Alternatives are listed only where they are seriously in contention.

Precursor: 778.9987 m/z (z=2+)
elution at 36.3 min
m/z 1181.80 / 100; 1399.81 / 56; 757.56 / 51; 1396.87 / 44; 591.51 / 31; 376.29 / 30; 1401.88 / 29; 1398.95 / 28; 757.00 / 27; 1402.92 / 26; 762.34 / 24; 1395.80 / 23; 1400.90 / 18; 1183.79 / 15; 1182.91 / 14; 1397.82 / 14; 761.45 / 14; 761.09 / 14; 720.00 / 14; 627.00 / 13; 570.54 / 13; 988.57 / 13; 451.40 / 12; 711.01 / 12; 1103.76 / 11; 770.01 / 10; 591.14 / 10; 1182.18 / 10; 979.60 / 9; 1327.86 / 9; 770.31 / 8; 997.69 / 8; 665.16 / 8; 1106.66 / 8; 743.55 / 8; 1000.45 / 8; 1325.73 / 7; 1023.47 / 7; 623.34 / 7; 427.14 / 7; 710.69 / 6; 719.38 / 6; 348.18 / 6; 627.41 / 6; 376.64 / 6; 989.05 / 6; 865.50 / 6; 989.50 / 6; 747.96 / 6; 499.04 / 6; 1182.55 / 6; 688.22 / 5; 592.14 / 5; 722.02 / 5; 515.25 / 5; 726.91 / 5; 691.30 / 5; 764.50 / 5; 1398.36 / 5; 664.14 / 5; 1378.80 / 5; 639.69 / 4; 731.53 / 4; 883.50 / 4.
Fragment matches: 451.40 is y1 +K[+304.2071]; 883.50 is y2 +K[+304.2071]; 997.69 is y4 +GG; 1181.80 is y6 +PS; 591.51 is y6^2+; 376.29 is b1 +[+304.2071]-A; 1106.66 is b6; 348.18 is a1; 770.01 is precursor-H2O^2+
Match: [+304.2071]-APSGGK[+304.2071]K[+304.2071] (75%); else something unlisted (25%)
Neutral mass: 1555.983 Da

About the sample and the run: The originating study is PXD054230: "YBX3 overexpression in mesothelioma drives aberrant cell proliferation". Taxon: Homo sapiens. The study examines changes in RNA-binding proteins in malignant pleural mesothelioma using orthogonal organic phase separation (OOPS). Interfaces (RNA-bound proteins) and inputs (total proteome) of three patient-derived mesothelioma cell lines and healthy primary control cells grown under standard conditions were TMT-multiplexed and analysed, with each deposited result covering all cell lines. Sample conditions: material: cultured cells; mixed conditions: mesothelioma patient-derived cell lines 7T, 8T, 13T and healthy primary control cells. enzyme=trypsin. MS/MS on Orbitrap Fusion Lumos, fragmentation by CID. Fragments were measured at unit resolution, so match them within 0.5 m/z.